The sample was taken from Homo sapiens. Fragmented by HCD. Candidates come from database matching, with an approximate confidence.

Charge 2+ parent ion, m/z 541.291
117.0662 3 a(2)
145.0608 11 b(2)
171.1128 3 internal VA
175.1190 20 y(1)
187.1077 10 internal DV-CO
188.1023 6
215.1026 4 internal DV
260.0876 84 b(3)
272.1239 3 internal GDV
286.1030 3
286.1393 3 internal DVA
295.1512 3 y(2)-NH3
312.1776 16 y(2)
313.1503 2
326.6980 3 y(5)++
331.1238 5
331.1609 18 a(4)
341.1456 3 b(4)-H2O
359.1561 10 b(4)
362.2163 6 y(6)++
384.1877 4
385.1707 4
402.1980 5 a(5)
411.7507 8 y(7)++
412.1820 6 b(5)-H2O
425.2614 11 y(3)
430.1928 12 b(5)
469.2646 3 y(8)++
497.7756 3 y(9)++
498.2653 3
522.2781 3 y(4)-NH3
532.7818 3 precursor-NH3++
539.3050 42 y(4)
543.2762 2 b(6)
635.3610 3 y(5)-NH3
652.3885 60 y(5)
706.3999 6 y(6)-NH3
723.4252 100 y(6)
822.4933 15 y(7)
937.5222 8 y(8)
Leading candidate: SGDVALNIHR
Confidence: very strong, 99%
Modified residues: none
Theoretical neutral mass: 1080.5676 Da
Bonds covered: 9 of 9
Protein match: Peroxisomal acyl-coenzyme A oxidase 2 (ACOX2, Q99424)
Residues: 111-120
Observed mass: 1080.567 Da
Order not shown by the fragments: none